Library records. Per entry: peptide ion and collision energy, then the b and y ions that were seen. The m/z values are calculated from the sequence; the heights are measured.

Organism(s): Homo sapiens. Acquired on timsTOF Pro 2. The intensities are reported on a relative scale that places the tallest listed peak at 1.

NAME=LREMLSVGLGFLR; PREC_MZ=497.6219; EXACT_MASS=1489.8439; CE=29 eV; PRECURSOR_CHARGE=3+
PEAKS
886.482 : 0.798 "b8"
829.460 : 0.625 "b7"
730.392 : 0.510 "b6"
662.398 : 0.885 "y6"
605.377 : 1.000 "y5"
492.293 : 0.731 "y4"
$$$$

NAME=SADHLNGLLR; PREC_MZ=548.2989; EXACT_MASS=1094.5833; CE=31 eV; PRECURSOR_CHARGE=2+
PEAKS
937.521 : 0.671 "y8"
822.494 : 0.419 "y7"
685.436 : 0.348 "y6"
638.289 : 0.613 "b6"
572.352 : 0.316 "y5"
524.246 : 1.000 "b5"
458.309 : 0.658 "y4"
411.162 : 0.613 "b4"
$$$$

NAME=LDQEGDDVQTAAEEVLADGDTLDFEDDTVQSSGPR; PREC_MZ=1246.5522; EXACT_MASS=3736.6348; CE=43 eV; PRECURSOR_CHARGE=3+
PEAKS
1600.697 : 0.157 "b15"
1501.629 : 0.161 "b14"
1452.624 : 0.525 "y13"
1372.586 : 0.467 "b13"
1369.617 : 0.479 "y26++"
1337.597 : 0.231 "y12"
1319.094 : 0.322 "y25++"
1283.575 : 0.525 "y24++"
1248.056 : 0.896 "y23++"
1243.544 : 0.554 "b12"
1190.528 : 0.483 "y11"
1183.535 : 0.322 "y22++"
1172.507 : 0.256 "b11"
1119.014 : 0.628 "y21++"
1069.480 : 0.339 "y20++"
1061.486 : 0.351 "y10"
1012.938 : 0.446 "y19++"
1000.422 : 0.649 "b9"
977.419 : 0.488 "y18++"
946.459 : 0.421 "y9"
919.906 : 0.851 "y17++"
872.363 : 0.264 "b8"
831.432 : 0.405 "y8"
730.384 : 1.000 "y7"
631.316 : 0.488 "y6"
503.257 : 0.463 "y5"
357.177 : 0.496 "b3"
329.193 : 0.583 "y3"
$$$$

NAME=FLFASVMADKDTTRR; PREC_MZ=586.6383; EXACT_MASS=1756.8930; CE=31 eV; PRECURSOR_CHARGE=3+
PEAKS
891.464 : 0.047 "y7"
776.437 : 0.458 "y6"
749.378 : 0.797 "y13++"
675.843 : 0.787 "y12++"
640.325 : 1.000 "y11++"
566.297 : 0.104 "b5"
$$$$